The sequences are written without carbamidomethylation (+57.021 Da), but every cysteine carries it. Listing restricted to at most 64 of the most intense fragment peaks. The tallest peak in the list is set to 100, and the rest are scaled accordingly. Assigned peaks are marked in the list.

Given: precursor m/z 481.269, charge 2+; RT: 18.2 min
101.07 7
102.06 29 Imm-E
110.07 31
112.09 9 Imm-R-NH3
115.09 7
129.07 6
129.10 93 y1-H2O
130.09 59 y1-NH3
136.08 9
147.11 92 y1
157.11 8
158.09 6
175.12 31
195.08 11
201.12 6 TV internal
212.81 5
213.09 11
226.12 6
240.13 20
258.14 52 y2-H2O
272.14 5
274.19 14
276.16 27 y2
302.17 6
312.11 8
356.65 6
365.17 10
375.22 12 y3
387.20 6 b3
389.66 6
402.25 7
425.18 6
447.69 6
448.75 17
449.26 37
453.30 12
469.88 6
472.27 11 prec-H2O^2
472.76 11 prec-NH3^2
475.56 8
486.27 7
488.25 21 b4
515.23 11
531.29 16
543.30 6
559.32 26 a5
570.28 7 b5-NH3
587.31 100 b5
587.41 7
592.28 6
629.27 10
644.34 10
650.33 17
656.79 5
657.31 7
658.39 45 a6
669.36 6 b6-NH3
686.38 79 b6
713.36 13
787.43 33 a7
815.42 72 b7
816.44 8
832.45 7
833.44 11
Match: RTETVVEK
Confidence in the match: almost certain, 99%
Close rivals: none in contention
Mods: none; Formula: C40H72N12O15; Intensity explained: 64%; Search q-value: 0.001; Protein: Plexin-B1 (Plxnb1, Q8CJH3); Species: Mus musculus; Residues the ladder does not order: R1-E3

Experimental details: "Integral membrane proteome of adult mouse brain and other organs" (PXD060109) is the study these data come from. The specimen is from Mus musculus. Experimental condition: genotype: wild type; material: lung; extract: integral membrane fraction (carbonate-extracted); time: adult. The digesting enzyme was trypsin.